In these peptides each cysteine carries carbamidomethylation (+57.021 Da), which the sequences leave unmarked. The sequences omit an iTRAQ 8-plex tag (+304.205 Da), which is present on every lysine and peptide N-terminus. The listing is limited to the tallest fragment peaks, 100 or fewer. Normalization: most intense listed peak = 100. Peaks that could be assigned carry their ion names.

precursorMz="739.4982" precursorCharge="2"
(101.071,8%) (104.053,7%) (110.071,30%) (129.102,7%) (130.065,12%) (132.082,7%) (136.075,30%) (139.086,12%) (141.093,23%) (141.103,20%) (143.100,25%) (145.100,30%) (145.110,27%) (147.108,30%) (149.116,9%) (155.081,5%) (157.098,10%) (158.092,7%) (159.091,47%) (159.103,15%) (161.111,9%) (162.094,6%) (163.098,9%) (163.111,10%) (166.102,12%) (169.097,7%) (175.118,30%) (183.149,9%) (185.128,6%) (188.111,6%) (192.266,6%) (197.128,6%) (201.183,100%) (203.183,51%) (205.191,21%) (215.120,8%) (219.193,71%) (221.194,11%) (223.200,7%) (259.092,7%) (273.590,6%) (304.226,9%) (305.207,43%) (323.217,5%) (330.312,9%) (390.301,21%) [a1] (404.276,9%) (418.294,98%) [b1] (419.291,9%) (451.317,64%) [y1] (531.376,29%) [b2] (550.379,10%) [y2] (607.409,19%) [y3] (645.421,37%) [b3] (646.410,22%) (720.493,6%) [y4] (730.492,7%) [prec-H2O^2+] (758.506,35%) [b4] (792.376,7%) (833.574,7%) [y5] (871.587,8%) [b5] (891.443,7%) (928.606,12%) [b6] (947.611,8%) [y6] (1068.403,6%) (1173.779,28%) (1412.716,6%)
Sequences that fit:
1. LINLLGVK | 99%
PTMs: only the fixed ones
Formula: C55[13C]14H124N16[15N]2O16
Mass error: -2.3 ppm
Order taken from the database: none

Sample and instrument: The sample under study is from Prorocentrum donghaiense. Sample conditions: material: cells; medium: K medium in filtered seawater (30 psu); itraq mix: 19, 22, 25 and 28 °C, two biological replicates each. Proteins were proteolysed with trypsin. MS instrument: Q Exactive | fragmentation: HCD.